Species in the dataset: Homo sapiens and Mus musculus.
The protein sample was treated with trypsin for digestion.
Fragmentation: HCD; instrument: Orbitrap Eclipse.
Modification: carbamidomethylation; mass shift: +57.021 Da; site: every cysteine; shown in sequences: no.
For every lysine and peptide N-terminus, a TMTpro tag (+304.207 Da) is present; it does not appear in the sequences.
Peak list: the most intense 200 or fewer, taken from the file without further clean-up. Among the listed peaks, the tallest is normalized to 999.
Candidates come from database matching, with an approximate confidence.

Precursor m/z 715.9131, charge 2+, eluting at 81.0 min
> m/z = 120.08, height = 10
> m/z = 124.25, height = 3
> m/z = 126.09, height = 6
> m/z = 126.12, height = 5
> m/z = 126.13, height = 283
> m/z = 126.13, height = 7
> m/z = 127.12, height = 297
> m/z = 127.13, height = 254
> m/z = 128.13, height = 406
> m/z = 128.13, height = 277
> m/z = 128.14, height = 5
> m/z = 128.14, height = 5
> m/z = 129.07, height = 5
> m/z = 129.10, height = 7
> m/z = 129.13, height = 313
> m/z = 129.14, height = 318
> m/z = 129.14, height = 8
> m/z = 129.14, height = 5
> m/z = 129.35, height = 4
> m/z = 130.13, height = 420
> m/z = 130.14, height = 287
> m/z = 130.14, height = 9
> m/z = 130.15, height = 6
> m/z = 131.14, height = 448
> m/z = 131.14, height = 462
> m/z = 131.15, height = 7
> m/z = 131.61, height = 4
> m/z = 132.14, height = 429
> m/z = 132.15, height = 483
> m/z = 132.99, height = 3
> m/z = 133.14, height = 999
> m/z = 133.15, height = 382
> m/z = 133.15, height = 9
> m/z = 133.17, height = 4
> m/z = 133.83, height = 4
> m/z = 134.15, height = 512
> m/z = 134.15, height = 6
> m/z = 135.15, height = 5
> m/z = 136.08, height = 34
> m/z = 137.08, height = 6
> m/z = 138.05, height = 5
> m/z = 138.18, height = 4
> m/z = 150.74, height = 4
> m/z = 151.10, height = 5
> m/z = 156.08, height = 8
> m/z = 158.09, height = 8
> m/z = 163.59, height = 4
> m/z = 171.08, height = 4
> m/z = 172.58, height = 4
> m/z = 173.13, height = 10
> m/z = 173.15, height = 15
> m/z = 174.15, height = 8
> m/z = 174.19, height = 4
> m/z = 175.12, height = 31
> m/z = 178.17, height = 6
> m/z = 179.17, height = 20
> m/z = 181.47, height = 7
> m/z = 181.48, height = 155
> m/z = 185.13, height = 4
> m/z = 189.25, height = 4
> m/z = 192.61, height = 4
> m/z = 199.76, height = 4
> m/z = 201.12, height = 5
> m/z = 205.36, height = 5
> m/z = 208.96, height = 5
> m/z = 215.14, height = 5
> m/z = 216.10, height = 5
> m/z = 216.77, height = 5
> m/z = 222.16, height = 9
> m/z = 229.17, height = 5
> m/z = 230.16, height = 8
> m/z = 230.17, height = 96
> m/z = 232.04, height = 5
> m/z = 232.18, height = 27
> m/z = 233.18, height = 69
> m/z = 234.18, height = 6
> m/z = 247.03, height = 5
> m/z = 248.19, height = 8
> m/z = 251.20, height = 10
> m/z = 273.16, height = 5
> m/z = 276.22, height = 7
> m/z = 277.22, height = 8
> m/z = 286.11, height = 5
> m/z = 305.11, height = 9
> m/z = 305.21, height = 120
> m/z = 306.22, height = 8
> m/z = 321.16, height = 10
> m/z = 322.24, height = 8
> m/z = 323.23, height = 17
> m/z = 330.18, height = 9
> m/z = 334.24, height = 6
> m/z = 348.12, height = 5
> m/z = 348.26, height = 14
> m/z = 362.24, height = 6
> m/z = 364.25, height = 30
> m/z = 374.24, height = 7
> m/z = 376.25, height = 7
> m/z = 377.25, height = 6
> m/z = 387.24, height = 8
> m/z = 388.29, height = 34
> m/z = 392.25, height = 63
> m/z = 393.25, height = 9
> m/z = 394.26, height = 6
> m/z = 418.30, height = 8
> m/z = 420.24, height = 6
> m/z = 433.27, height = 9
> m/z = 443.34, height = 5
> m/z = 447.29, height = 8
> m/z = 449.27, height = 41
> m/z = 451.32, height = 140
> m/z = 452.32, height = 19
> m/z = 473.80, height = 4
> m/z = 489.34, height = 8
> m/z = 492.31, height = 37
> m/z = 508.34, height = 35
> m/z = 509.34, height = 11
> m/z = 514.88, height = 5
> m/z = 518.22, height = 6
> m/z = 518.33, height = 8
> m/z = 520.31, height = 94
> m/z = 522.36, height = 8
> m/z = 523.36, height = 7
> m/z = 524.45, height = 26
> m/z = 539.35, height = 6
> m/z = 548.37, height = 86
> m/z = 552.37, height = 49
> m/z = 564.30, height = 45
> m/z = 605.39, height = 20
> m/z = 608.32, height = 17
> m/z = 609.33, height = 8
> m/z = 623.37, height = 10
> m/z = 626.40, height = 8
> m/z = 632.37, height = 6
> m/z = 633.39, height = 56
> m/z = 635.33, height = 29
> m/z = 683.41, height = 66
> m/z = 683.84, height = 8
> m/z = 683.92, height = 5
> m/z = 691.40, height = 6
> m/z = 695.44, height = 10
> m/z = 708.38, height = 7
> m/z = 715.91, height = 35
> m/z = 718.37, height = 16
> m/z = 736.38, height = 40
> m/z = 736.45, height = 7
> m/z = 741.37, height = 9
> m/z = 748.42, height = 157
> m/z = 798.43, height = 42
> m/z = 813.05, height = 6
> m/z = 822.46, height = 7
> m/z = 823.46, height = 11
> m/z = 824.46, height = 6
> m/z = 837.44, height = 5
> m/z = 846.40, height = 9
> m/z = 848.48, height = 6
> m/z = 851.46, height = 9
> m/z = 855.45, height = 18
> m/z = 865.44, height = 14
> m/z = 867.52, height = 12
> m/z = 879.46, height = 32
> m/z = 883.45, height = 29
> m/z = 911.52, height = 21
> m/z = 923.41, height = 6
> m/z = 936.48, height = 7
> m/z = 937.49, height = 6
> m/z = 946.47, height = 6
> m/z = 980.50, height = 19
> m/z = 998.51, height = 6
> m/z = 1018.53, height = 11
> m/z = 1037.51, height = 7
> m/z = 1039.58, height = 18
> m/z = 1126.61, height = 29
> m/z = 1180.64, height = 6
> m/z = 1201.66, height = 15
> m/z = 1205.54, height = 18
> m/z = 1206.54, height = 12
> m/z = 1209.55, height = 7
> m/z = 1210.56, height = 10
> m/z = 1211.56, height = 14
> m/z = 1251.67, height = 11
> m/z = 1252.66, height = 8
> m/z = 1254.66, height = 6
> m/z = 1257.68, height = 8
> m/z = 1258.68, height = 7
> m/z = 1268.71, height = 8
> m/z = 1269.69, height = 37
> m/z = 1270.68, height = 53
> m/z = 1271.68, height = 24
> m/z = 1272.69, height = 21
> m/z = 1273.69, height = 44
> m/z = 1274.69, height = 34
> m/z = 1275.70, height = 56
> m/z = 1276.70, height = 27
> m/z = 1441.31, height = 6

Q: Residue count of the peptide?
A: 8 residues.

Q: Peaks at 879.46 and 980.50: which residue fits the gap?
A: The separation is 101.04, consistent with threonine (T) at residue mass 101.05.

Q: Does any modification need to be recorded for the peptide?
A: No modifications to list.

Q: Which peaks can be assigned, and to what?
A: [(451.32, "y1 +K"), (552.37, "y2 +T"), (683.41, "y3 +M"), (798.43, "y4 +D"), (911.52, "y5 +I"), (1039.58, "y7 +GA"), (392.25, "b1 +S"), (449.27, "b2 +G"), (520.31, "b3 +A"), (633.39, "b4 +I"), (748.42, "b5 +D"), (879.46, "b6 +M"), (980.50, "b7 +T"), (364.25, "a1"), (492.31, "a3"), (605.39, "a4"), (851.46, "a6"), (715.91, "parent^2+"), (348.12, "internal DMT"), (305.21, "tag ion"), (126.12, "reporter ion"), (126.13, "reporter ion"), (126.13, "reporter ion"), (127.12, "reporter ion"), (127.13, "reporter ion"), (128.13, "reporter ion"), (128.13, "reporter ion"), (128.14, "reporter ion"), (128.14, "reporter ion"), (129.13, "reporter ion"), (129.14, "reporter ion"), (129.14, "reporter ion"), (129.14, "reporter ion"), (130.13, "reporter ion"), (130.14, "reporter ion"), (130.14, "reporter ion"), (130.15, "reporter ion"), (131.14, "reporter ion"), (131.14, "reporter ion"), (131.15, "reporter ion"), (132.14, "reporter ion"), (132.15, "reporter ion"), (133.14, "reporter ion"), (133.15, "reporter ion"), (133.15, "reporter ion"), (134.15, "reporter ion"), (134.15, "reporter ion"), (135.15, "reporter ion"), (306.22, "tag ion iso1"), (393.25, "b1 iso1"), (452.32, "y1 iso1")]

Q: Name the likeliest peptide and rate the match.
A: SGAIDMTK
Chance of being right: 99%

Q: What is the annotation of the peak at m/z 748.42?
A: mz=748.42; ion=b5; description=the first 5 residues (SGAID), charge 1+